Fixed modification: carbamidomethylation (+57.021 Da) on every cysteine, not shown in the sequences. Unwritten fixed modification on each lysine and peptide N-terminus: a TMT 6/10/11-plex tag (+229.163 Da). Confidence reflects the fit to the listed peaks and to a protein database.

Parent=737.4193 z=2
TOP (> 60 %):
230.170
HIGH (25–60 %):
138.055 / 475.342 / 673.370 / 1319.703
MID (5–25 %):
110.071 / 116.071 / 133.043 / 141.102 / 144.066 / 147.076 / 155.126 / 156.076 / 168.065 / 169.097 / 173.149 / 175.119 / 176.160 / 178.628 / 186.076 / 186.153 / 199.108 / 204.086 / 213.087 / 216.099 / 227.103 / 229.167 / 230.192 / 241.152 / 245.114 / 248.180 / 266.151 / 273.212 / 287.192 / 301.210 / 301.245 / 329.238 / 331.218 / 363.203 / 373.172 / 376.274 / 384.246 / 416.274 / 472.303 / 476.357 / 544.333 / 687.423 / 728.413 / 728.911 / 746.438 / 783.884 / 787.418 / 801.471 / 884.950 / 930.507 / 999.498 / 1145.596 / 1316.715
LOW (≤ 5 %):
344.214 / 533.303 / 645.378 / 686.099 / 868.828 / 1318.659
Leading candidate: VSQENPDVK - confident
Modifications: only the fixed ones | Molecular formula: C58[13C]8H110N14[15N]2O21 | Precursor mass error: -0.0 ppm | Share of listed intensity explained: 42% | Cleavages seen: 7 of 8 | Neutral mass: 1472.824 Da | Termini: one end was not made by the enzyme | Order not shown by the fragments: P6-D7
Marked peaks:
mz,ion
230.170,cleaved tag
301.245,a1
329.238,b1
344.214,y4(2+)
376.274,y1
416.274,b2
475.342,y2
544.333,b3
645.378,a4
673.370,b4
687.423,y4
728.413,precursor-H2O(2+)
728.911,precursor-NH3(2+)
787.418,b5
801.471,y5
930.507,y6
999.498,b7
1145.596,y8

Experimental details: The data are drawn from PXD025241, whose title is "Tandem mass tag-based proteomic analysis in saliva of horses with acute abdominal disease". The sample analysed here came from Equus caballus. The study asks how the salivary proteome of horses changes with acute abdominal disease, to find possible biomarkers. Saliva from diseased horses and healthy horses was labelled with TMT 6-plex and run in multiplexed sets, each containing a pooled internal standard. Protease: trypsin. The instrument used was Q Exactive Plus.